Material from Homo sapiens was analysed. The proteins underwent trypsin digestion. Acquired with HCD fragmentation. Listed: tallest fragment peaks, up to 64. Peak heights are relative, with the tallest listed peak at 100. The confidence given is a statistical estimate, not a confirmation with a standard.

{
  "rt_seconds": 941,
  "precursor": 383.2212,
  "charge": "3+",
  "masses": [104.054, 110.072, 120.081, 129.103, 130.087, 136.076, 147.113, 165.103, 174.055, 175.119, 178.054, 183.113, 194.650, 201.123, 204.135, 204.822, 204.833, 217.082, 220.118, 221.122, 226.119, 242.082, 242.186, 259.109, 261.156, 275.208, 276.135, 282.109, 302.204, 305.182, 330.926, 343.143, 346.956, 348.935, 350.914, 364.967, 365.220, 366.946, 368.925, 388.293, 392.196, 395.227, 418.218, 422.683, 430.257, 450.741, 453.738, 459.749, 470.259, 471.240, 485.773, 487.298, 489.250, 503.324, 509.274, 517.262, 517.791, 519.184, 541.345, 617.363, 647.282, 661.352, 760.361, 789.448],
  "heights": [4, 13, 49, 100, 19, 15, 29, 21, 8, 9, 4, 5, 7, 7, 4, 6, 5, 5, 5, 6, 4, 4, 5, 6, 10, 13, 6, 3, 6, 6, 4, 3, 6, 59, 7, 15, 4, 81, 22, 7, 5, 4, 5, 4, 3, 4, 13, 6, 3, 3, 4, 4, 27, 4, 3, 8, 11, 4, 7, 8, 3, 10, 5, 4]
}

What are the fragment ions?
[(129.103, "y_1-H2O"), (130.087, "y_1-NH3"), (147.113, "y_1"), (194.650, "y_3²⁺"), (242.186, "b_2"), (275.208, "y_2"), (388.293, "y_3"), (418.218, "y_6²⁺"), (453.738, "y_7²⁺"), (503.324, "y_4"), (509.274, "y_8-NH3²⁺"), (517.791, "y_8²⁺"), (617.363, "y_5"), (760.361, "b_6")]

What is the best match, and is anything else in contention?
1. LKAW(diox)NDIKK (90%)